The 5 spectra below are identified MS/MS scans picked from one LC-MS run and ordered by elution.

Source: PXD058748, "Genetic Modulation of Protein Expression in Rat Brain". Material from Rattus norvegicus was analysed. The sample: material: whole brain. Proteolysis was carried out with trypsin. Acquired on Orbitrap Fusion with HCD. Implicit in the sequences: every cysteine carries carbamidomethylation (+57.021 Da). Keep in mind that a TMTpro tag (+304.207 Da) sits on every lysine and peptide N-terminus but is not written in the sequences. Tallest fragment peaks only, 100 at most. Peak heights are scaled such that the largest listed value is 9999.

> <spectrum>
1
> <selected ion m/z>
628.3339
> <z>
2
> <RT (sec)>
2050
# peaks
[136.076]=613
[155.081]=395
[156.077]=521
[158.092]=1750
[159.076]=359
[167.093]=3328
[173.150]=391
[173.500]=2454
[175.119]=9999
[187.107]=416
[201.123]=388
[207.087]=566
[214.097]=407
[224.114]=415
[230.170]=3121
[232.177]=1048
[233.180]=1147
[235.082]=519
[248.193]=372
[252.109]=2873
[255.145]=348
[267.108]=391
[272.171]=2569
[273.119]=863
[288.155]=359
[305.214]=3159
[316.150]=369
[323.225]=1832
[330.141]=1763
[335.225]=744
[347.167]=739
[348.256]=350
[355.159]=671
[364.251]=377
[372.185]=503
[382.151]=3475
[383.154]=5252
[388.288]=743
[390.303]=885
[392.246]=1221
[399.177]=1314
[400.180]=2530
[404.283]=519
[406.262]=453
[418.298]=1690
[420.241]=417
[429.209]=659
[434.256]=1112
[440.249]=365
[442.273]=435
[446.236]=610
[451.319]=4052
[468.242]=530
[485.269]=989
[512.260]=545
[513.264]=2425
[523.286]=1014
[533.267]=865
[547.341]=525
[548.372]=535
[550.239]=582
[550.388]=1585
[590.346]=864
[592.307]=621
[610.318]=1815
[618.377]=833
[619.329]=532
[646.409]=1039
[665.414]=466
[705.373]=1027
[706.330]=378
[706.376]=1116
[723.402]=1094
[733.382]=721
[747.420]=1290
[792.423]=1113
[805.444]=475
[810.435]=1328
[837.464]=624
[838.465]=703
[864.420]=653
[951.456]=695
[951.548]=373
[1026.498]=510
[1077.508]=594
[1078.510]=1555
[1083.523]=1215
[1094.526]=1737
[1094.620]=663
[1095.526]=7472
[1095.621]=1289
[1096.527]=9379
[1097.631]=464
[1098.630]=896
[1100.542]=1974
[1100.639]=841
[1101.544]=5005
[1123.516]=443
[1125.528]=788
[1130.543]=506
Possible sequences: {"SMSISVGDR": "99%"}
PTMs: only the fixed ones; Calculated mass: 1254.6563 Da; Backbone bonds with an ion: 7 of 8; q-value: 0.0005; Measured neutral mass: 1254.653 Da
Marked peaks: 158.092: y(1)-NH3, 175.119: y(1), 273.119: y(2)-NH3, 288.155: SIS internal, 305.214: whole tag, 330.141: y(3)-NH3, 347.167: y(3), 364.251: a(1), 392.246: b(1), 429.209: y(4)-NH3, 446.236: y(4), 523.286: b(2), 533.267: y(5), 592.307: b(3)-H2O, 610.318: b(3), 619.329: prec-H2O^2, 723.402: b(4), 733.382: y(7), 792.423: b(5)-H2O, 810.435: b(5), 864.420: y(8)

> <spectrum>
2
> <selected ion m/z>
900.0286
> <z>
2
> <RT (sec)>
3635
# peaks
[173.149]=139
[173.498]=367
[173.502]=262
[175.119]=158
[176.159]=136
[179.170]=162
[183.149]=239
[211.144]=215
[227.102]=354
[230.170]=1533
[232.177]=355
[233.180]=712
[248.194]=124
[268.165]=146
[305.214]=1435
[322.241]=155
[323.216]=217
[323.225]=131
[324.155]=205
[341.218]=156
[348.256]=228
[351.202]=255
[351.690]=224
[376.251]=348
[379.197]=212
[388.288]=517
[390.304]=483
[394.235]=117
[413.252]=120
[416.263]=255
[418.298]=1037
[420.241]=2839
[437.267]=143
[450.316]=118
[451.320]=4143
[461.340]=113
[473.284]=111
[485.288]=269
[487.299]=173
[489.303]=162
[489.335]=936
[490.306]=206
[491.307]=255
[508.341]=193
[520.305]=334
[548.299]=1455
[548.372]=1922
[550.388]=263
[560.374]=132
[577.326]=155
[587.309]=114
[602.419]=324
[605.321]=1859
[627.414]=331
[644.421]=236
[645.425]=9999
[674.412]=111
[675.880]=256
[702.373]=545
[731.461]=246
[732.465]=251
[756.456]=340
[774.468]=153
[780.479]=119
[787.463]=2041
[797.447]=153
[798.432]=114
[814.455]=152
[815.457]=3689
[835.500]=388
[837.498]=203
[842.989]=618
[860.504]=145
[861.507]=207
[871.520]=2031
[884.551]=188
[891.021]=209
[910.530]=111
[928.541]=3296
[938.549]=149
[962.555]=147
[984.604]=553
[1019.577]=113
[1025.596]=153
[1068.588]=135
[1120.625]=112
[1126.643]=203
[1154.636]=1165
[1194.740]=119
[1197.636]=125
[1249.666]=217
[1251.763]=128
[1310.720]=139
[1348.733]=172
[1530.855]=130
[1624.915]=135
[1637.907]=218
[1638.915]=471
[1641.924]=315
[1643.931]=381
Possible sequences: {"DQGPILPEPPK": "99%"}
PTMs: only the fixed ones; Calculated mass: 1798.0486 Da; Backbone bonds with an ion: 10 of 10; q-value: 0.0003; Measured neutral mass: 1798.043 Da
Marked peaks: 183.149: PI-CO internal, 211.144: PI internal, 227.102: PE internal, 268.165: GPI internal, 305.214: whole tag, 324.155: PEP internal, 420.241: b(1), 451.320: y(1), 520.305: a(2), 548.299: b(2), 548.372: y(2), 577.326: a(3), 587.309: b(3)-H2O, 605.321: b(3), 627.414: y(3)-H2O, 645.425: y(3), 702.373: b(4), 756.456: y(4)-H2O, 774.468: y(4), 787.463: a(5), 797.447: b(5)-H2O, 798.432: b(5)-NH3, 815.457: b(5), 871.520: y(5), 891.021: prec-H2O^2, 910.530: b(6)-H2O, 928.541: b(6), 984.604: y(6), 1025.596: b(7), 1126.643: a(8), 1154.636: b(8), 1194.740: y(8), 1251.763: y(9), 1348.733: b(10)
Probably co-isolated: LALEETGTEVK (2+), giving 489.335: b(2), 550.388: y(2), 602.419: b(3), 731.461: b(4), 780.479: y(4), 837.498: y(5), 860.504: b(5), 938.549: y(6)

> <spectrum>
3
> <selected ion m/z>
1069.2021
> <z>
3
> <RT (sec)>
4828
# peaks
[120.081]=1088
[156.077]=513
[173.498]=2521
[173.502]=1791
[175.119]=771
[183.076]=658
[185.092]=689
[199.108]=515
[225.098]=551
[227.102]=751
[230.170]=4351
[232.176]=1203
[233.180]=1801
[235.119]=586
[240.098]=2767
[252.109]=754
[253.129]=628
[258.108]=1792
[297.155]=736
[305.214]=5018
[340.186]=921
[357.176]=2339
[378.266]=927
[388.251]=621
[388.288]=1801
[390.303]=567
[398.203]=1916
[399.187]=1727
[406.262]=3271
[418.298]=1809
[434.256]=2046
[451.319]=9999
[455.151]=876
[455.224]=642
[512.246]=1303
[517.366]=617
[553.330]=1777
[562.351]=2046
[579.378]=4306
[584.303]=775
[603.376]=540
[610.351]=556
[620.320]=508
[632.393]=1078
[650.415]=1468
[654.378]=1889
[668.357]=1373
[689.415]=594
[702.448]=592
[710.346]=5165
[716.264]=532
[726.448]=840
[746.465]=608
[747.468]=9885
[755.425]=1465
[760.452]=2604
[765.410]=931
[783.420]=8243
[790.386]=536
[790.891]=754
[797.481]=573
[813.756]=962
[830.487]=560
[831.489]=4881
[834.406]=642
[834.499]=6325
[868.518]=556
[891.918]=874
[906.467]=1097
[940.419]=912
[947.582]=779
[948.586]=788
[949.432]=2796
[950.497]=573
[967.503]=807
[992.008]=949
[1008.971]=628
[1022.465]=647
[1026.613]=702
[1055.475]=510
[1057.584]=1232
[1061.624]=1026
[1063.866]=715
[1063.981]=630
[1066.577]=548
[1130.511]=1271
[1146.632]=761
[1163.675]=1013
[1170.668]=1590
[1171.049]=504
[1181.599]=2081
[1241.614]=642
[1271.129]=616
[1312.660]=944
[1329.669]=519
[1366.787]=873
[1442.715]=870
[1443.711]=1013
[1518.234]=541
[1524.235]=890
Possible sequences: {"TFTEPSVDFNHSDDFTNISPAQK": "99%"}
PTMs: only the fixed ones; Calculated mass: 3204.5861 Da; Backbone bonds with an ion: 17 of 22; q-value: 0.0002; Measured neutral mass: 3204.584 Da
Marked peaks: 120.081: F immonium, 297.155: PAQ internal, 305.214: whole tag, 378.266: a(1), 399.187: PSVD internal, 406.262: b(1), 451.319: y(1), 455.151: HSDD internal, 553.330: b(2), 562.351: y(2)-NH3, 579.378: y(2), 650.415: y(3), 654.378: b(3), 747.468: y(4), 755.425: a(4), 765.410: b(4)-H2O, 783.420: b(4), 790.386: b(11)^2, 790.891: b(11)^2 13C, 834.499: y(5), 940.419: b(14)-NH3^2, 947.582: y(6), 948.586: y(6) 13C, 967.503: b(6), 1022.465: b(15)^2, 1061.624: y(7), 1063.981: b(16)-H2O^2, 1066.577: b(7), 1181.599: b(8), 1442.715: b(10), 1443.711: b(10) 13C

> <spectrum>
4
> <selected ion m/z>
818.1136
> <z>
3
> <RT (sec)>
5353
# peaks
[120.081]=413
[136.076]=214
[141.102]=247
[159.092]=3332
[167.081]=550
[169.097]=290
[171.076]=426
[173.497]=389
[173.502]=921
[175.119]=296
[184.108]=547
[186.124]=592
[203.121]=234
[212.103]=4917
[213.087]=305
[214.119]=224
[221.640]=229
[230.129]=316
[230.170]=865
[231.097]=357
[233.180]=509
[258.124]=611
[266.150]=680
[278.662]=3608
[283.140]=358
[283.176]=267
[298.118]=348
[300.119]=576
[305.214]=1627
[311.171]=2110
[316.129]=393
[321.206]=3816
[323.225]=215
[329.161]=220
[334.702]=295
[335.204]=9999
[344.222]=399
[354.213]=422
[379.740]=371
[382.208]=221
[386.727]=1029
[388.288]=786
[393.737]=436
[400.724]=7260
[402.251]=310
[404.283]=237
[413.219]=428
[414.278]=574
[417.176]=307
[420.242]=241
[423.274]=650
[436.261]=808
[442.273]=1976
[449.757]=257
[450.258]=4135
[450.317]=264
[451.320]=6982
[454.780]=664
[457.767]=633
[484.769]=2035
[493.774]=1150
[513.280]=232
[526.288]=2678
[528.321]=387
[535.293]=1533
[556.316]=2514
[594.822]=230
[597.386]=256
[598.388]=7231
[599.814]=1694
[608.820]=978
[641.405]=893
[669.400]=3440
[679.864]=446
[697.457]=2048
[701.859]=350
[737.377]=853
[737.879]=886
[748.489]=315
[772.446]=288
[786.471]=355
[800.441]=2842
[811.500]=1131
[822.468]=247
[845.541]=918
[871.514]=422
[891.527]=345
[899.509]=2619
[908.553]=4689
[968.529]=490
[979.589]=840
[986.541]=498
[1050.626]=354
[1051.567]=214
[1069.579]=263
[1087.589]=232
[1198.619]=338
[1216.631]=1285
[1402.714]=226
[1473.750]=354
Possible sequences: {"HNIMVSTEWAAPNVFK": "99%"}
PTMs: only the fixed ones; Calculated mass: 2451.3230 Da; Backbone bonds with an ion: 15 of 15; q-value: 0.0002; Measured neutral mass: 2451.319 Da
Marked peaks: 120.081: F immonium, 141.102: AP-CO internal, 159.092: W immonium, 169.097: AP internal, 184.108: PN-CO internal, 186.124: NV-CO internal, 212.103: PN internal, 213.087: TE-H2O internal, 214.119: NV internal, 221.640: b(1)^2, 230.129: WA-CO internal, 231.097: TE internal, 258.124: WA internal, 278.662: b(2)^2, 283.140: APN internal, 298.118: EW-H2O internal, 305.214: whole tag, 311.171: PNV internal, 316.129: EW internal, 329.161: WAA internal, 335.204: b(3)^2, 382.208: APNV internal, 400.724: b(4)^2, 414.278: a(1), 417.176: TEW internal, 442.273: b(1), 450.258: b(5)^2, 451.320: y(1), 454.780: y(5)^2, 484.769: b(6)-H2O^2, 493.774: b(6)^2, 528.321: a(2), 535.293: b(7)-H2O^2, 556.316: b(2), 598.388: y(2), 599.814: b(8)-H2O^2, 608.820: b(8)^2, 641.405: a(3), 669.400: b(3), 697.457: y(3), 701.859: b(9)^2, 737.377: b(10)^2, 737.879: b(10)^2 13C, 772.446: a(4), 800.441: b(4), 811.500: y(4), 871.514: a(5), 891.527: y(5)-NH3, 899.509: b(5), 908.553: y(5), 968.529: b(6)-H2O, 979.589: y(6), 986.541: b(6), 1050.626: y(7), 1069.579: b(7)-H2O, 1087.589: b(7), 1198.619: b(8)-H2O, 1216.631: b(8), 1402.714: b(9), 1473.750: b(10)

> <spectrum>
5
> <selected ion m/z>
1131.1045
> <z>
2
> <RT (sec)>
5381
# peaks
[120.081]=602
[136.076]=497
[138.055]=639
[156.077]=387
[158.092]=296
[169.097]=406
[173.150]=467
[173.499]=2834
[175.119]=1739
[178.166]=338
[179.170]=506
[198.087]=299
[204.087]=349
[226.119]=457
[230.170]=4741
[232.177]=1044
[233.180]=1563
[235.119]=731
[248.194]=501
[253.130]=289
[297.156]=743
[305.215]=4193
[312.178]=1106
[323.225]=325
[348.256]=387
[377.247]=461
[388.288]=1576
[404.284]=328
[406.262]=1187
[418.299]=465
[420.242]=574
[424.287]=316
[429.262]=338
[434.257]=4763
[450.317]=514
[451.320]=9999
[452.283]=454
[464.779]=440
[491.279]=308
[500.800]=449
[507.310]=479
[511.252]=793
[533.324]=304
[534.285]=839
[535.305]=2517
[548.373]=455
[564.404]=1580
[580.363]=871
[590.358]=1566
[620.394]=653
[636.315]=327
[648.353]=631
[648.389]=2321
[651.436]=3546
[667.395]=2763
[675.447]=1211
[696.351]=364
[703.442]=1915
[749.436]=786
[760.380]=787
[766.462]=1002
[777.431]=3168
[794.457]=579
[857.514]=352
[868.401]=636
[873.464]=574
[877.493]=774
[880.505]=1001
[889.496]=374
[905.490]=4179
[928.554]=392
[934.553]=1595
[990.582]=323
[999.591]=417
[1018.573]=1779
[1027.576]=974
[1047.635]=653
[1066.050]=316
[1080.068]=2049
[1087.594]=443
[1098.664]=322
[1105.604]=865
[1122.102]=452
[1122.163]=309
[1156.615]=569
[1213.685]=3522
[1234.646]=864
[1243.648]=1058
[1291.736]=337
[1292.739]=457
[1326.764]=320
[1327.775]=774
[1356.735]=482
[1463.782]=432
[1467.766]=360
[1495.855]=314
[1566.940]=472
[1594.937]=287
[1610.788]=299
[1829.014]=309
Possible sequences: {"ETLEQLSEFNDSLK": "90%"}
PTMs: only the fixed ones; Calculated mass: 2260.2084 Da; Backbone bonds with an ion: 13 of 13; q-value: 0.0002; Measured neutral mass: 2260.194 Da
Marked peaks: 120.081: F immonium, 305.215: whole tag, 406.262: a(1), 434.257: b(1), 451.320: y(1), 507.310: a(2), 535.305: b(2), 564.404: y(2), 620.394: a(3), 648.389: b(3), 651.436: y(3), 749.436: y(4)-NH3, 766.462: y(4), 777.431: b(4), 877.493: a(5), 880.505: y(5), 905.490: b(5), 990.582: a(6), 1018.573: b(6), 1027.576: y(6), 1087.594: b(7)-H2O, 1105.604: b(7), 1122.102: prec-H2O^2, 1156.615: y(7), 1234.646: b(8), 1243.648: y(8), 1356.735: y(9), 1467.766: y(10)-NH3, 1610.788: b(11)